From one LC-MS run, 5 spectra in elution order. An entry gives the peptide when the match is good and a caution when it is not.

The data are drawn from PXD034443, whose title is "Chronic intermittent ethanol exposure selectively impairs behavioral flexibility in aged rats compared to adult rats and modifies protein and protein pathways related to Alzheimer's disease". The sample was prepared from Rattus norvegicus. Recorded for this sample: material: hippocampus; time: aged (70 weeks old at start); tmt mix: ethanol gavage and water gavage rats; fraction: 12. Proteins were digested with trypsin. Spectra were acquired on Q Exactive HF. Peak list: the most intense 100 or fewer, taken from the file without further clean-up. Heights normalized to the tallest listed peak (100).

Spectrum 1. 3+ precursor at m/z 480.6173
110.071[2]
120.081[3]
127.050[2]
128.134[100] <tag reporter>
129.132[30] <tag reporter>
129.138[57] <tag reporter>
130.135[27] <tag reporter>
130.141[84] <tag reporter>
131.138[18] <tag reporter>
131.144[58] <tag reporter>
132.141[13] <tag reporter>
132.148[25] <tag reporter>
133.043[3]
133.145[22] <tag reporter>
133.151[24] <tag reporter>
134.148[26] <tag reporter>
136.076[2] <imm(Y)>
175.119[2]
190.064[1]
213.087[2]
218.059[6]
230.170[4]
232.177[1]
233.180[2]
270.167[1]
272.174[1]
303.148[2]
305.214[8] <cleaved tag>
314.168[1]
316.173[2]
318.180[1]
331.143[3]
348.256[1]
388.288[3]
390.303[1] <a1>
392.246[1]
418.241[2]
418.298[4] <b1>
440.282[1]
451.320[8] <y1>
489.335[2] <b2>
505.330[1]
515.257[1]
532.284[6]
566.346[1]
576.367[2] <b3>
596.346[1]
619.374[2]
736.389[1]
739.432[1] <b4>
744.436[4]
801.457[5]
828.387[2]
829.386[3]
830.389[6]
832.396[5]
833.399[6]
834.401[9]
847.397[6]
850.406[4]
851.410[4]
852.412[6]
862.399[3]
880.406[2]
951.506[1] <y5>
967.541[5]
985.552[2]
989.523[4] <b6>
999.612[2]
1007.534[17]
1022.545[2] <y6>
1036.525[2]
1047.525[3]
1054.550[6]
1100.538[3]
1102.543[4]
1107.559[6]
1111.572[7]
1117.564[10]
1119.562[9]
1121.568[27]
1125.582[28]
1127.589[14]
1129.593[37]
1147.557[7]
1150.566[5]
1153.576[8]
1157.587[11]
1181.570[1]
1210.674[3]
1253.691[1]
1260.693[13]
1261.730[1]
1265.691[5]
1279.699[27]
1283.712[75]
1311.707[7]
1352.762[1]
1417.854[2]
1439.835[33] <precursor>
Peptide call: [TMTpro]-LASYLDK[TMTpro] plus a sodium ion in place of a proton (+21.982 Da), site not determined [0.40]; else another sequence or form [0.60]
Precursor neutral mass: 1438.830 Da

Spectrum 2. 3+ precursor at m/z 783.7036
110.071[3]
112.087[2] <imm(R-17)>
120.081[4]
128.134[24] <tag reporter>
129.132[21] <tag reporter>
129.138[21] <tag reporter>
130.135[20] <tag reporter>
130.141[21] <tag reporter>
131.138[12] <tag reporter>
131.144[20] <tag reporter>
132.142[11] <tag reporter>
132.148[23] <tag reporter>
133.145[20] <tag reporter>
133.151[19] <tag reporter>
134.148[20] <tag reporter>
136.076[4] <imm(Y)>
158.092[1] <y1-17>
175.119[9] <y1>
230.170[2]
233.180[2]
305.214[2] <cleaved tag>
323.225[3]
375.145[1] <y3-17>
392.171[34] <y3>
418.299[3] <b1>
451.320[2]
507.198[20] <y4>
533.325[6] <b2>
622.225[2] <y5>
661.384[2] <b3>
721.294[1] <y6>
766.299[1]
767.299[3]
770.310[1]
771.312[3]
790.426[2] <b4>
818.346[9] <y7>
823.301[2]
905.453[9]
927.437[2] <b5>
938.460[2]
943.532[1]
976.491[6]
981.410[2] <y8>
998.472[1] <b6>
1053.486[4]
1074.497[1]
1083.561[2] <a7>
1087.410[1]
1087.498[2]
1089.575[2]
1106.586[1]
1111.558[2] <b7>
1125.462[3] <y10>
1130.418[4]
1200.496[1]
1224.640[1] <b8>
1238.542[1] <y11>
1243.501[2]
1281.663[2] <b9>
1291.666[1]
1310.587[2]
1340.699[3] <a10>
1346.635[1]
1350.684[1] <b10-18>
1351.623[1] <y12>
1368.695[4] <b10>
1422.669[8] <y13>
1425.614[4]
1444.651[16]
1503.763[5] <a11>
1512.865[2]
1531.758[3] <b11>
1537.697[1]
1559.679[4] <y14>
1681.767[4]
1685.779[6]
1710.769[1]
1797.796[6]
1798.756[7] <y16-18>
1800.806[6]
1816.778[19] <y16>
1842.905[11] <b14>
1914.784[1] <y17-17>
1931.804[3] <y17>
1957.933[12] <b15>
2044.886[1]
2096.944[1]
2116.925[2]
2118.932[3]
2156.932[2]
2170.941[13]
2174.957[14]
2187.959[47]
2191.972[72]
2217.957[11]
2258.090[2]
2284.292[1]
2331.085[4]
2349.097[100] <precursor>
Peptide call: [TMTpro]-LDQEDALLGSYPVDDGC[Carbamidomethyl]R with a sodium ion in place of a proton (+21.982 Da); the site is not settled [0.90]
From protein: Tubulin-folding cofactor B (Tbcb, Q1RP74) | Precursor neutral mass: 2348.089 Da

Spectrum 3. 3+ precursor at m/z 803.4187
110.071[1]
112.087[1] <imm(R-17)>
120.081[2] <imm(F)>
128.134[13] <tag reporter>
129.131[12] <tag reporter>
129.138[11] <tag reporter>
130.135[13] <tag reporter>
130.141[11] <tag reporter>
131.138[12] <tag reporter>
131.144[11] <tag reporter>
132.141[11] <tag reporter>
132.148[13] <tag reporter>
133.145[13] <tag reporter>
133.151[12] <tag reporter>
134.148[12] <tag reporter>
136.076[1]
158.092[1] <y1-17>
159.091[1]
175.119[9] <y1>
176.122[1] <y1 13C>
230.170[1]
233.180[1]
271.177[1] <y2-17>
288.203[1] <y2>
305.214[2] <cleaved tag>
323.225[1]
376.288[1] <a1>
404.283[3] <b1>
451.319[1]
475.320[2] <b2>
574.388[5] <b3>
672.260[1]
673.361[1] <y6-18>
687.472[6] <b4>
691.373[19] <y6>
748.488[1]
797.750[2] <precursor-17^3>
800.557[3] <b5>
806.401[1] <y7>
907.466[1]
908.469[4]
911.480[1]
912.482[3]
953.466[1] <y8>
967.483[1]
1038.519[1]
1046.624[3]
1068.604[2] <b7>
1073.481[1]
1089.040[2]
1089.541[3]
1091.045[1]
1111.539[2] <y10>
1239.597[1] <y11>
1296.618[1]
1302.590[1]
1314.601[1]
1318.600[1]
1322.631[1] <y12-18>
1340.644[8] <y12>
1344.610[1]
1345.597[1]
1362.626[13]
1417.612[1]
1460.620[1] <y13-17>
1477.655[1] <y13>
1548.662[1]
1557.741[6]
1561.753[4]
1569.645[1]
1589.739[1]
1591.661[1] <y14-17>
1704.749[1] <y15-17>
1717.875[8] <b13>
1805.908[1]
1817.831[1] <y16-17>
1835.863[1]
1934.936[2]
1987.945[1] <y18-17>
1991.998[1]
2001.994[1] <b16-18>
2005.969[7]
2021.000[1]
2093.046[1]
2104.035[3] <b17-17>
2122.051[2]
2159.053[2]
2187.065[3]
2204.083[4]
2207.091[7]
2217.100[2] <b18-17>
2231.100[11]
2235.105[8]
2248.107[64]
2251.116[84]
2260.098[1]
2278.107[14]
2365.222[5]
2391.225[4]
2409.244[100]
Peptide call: [TMTpro]-VAVLLMDTQGTFDSQSTLR with a sodium ion in place of a proton (+21.982 Da) (unlocalised) [0.90]
Precursor neutral mass: 2407.234 Da

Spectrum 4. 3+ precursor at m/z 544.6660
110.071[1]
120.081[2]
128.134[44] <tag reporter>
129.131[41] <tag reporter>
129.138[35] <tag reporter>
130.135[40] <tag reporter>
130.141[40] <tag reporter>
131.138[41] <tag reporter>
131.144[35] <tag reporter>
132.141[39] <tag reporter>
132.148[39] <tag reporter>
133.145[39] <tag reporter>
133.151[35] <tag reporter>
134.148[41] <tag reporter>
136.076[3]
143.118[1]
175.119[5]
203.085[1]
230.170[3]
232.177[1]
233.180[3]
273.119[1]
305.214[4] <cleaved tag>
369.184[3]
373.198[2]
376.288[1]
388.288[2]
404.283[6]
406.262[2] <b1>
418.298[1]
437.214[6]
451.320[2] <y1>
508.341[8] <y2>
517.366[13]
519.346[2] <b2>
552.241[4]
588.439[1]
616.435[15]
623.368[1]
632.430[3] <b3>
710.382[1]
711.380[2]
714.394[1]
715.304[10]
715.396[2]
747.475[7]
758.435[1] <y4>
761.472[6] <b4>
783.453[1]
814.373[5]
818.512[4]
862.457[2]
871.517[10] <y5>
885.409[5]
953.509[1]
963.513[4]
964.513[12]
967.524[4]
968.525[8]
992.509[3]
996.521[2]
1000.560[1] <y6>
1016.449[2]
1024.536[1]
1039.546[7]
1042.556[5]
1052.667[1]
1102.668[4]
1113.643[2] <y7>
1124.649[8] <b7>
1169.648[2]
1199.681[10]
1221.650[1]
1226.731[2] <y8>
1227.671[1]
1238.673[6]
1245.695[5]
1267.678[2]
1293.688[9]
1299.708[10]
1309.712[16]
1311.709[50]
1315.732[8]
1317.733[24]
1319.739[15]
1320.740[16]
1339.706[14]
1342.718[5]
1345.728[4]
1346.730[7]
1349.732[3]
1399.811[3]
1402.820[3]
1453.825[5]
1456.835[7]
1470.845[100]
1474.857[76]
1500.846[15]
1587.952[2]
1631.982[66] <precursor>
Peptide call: [TMTpro]-TLLEILDGK[TMTpro] plus a sodium ion in place of a proton (+21.982 Da), site not determined [0.40]; else another sequence or form [0.60]
Precursor neutral mass: 1630.976 Da

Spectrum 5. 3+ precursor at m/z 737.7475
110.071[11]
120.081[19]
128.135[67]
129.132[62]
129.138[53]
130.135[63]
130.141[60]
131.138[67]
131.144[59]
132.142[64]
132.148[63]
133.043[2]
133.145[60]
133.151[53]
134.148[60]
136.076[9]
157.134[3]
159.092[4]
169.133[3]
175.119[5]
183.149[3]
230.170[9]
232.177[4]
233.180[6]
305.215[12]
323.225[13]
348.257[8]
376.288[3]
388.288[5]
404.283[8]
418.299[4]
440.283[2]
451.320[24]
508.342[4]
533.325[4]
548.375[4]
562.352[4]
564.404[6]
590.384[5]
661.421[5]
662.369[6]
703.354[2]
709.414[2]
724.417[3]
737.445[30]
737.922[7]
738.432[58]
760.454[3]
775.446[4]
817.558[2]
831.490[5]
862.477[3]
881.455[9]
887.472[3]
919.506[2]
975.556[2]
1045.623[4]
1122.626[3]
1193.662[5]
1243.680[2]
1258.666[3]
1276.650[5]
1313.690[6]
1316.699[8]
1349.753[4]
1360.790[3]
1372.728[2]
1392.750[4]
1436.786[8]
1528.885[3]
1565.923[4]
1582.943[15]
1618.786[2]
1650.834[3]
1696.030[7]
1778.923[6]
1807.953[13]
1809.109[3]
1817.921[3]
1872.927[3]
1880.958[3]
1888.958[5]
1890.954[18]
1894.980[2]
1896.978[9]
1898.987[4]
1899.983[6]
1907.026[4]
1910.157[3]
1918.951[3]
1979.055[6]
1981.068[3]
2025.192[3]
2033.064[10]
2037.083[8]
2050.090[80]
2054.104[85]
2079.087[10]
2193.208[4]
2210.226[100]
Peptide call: none found
Precursor neutral mass: 2210.221 Da